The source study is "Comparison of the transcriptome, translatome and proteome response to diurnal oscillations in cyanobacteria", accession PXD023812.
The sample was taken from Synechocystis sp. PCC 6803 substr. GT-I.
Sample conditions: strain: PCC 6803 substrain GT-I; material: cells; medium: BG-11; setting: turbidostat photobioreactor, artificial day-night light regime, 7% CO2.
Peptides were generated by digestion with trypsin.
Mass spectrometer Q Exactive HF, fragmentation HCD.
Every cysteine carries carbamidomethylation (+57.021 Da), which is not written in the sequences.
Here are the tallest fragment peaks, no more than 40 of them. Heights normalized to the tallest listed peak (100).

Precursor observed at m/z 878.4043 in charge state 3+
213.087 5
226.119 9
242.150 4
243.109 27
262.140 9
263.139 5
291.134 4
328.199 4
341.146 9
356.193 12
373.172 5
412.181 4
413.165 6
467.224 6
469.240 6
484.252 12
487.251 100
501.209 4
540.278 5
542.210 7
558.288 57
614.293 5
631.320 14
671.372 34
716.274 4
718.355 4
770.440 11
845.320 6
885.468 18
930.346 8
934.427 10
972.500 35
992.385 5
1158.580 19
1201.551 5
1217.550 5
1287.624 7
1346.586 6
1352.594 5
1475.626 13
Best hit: GGQLQFSTDPDAEEWSDVIAPQDK (99%)
PTMs: none
Molecular formula: C114H169N29O43
Calculated monoisotopic mass: 2632.1929 Da
Mass error: -0.7 ppm
Matched intensity: 91%
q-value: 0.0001
Taxon: Synechocystis sp.
Precursor neutral mass: 2632.191 Da
Residues the ladder does not order: G1-Q3, T8-D9, P10-A12, P21-Q22, D23-K24
Ion assignments:
213.087  internal DP
226.119  internal PQ
242.150  internal QL
243.109  b(3)+
262.140  y(2)+
328.199  a(4)+
341.146  internal PQD
356.193  b(4)+
373.172  y(3)-NH3+
412.181  internal APQD
413.165  internal PDAE
467.224  b(5)-NH3+
469.240  y(4)-H2O+
484.252  b(5)+
487.251  y(4)+
540.278  y(5)-H2O+
542.210  internal PDAEE
558.288  y(5)+
614.293  b(6)-NH3+
631.320  b(6)+
671.372  y(6)+
718.355  b(7)+
770.440  y(7)+
885.468  y(8)+
934.427  b(9)+
972.500  y(9)+
1158.580  y(10)+
1217.550  b(12)+
1287.624  y(11)+
1346.586  b(13)+
1475.626  b(14)+